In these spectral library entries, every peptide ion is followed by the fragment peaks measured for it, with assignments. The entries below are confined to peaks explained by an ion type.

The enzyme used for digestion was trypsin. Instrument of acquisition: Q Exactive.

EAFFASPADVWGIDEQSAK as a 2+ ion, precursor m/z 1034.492
101.072;2(Q immonium) 102.056;5(a1) 120.081;100(F immonium) 129.103;9(y1-18) 130.087;5(y1-17) 141.103;2(internal PA-28)
147.113;8(y1) 159.077;3(internal AS) 159.091;3(W immonium) 169.097;3(internal PA) 173.093;9(a2) 183.077;8(b2-18)
185.092;2(internal SP) 191.118;7(internal AF-28) 201.088;31(b2) 217.082;5(internal DE-28) 218.151;2(y2) 219.114;15(internal AF)
245.077;6(internal DE) 267.150;10(internal FF-28) 284.125;16(internal PAD) 295.145;7(internal FF) 305.182;5(y3) 306.146;2(internal FAS)
330.145;6(b3-18) 348.158;18(b3) 366.184;4(internal AFF) 371.156;9(internal SPAD) 383.193;10(internal PADV) 433.245;3(y4)
562.283;7(y5) 569.273;2(internal PADVW) 626.296;3(internal PADVWG) 677.309;12(y6) 790.389;5(y7) 847.420;24(y8)
1132.568;2(y10) 1247.582;5(y11) 1415.666;21(y13) 1502.736;4(y14)
Probability correct: 99%

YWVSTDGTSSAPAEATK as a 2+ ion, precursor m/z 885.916
129.102;9(y1-18) 130.087;2(y1-17) 136.076;72(Y immonium) 141.102;3(internal AP-28) 147.113;11(y1) 159.092;29(W immonium)
169.098;12(internal AP) 187.107;3(internal VS) 189.087;2(internal ST) 248.161;7(y2) 258.160;8(internal WV-28) 274.104;3(internal TDG)
286.155;4(internal WV) 298.139;18(internal PAE) 319.198;12(y3) 322.156;81(a2) 350.151;100(b2) 369.177;22(internal APAE)
430.228;4(y4-18) 448.238;5(y4) 449.221;4(b3) 470.223;8(internal PAEAT) 598.317;5(y6-18) 616.332;92(y6)
687.365;13(y7) 774.399;7(y8) 861.433;12(y9) 1019.494;11(y11) 1134.518;4(y12) 1322.606;10(y14)
1323.586;3(b13) 1421.677;6(y15)
Probability correct: 99%

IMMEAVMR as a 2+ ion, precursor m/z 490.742
104.054;18(M immonium) 175.119;45(y1) 217.137;60(a2) 245.131;16(b2) 261.089;13(internal ME) 289.133;22(y2-17)
332.127;31(internal MEA) 605.307;26(y5) 736.344;100(y6) 867.385;26(y7)
Probability correct: 99%

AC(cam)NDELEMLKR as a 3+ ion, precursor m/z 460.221
102.056;38(E immonium) 104.054;15(M immonium) 133.043;38(C(cam) immonium) 175.119;79(y1) 200.139;6(y3-17^2+) 202.083;20(internal ND-28)
204.080;17(a2) 215.140;22(internal EL-28) 217.082;12(internal DE-28) 225.123;2(internal EL-18) 230.077;27(internal ND) 232.075;22(b2)
242.187;5(internal LK) 243.134;12(internal EL) 245.077;16(internal DE) 261.091;3(internal EM) 274.173;3(y4^2+) 275.080;12(internal C(cam)N)
286.186;8(y2-17) 303.215;24(y2) 338.695;7(y5^2+) 359.119;15(internal NDE) 374.174;3(internal LEM) 390.106;9(internal C(cam)ND)
399.270;3(y3-17) 416.298;34(y3) 450.750;8(y7-18^2+) 517.267;4(y8^2+) 530.305;4(y4-17) 547.341;78(y4)
658.367;31(y5-18) 676.382;100(y5) 789.468;82(y6) 900.493;4(y7-18) 901.486;4(y7-17) 918.518;19(y7)
1033.525;24(y8)
Probability correct: 99%

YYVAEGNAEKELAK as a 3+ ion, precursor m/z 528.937
102.056;4(E immonium) 129.103;10(y1-18) 130.087;7(y1-17) 136.076;100(Y immonium) 143.118;7(internal VA-28) 147.113;8(y1)
171.113;6(internal VA) 172.072;1(internal GN) 173.093;6(internal AE-28) 201.088;6(internal AE) 218.151;5(y2) 235.145;8(internal YV-28)
243.109;1(internal GNA) 258.109;1(internal AEG) 263.140;3(internal YV) 299.140;31(a2) 327.134;6(b2) 331.235;2(y3)
372.152;2(internal AEGN) 442.267;3(y4-18) 460.278;3(y4) 588.372;4(y5) 717.419;3(y6) 788.452;3(y7)
902.490;1(y8) 959.517;10(y9) 1070.551;3(y10-18) 1088.557;6(y10) 1159.598;8(y11)
Probability correct: 99%

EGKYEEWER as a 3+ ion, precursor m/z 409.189
102.056;74(a1) 112.087;7(R-17 immonium) 136.076;91(Y immonium) 158.092;10(y1-17) 159.092;100(W immonium) 169.062;4(b2-18)
175.120;82(y1) 186.124;12(internal GK) 265.119;3(internal YE-28) 286.153;16(y2-18) 287.136;11(y2-17) 293.113;2(internal YE)
297.156;12(b3-18) 304.162;66(y2) 460.222;42(b4-18) 473.211;12(y3-17) 490.243;62(y3) 589.261;5(b5-18)
601.269;22(y4-18) 619.284;13(y4) 911.391;4(y6)
Probability correct: 99%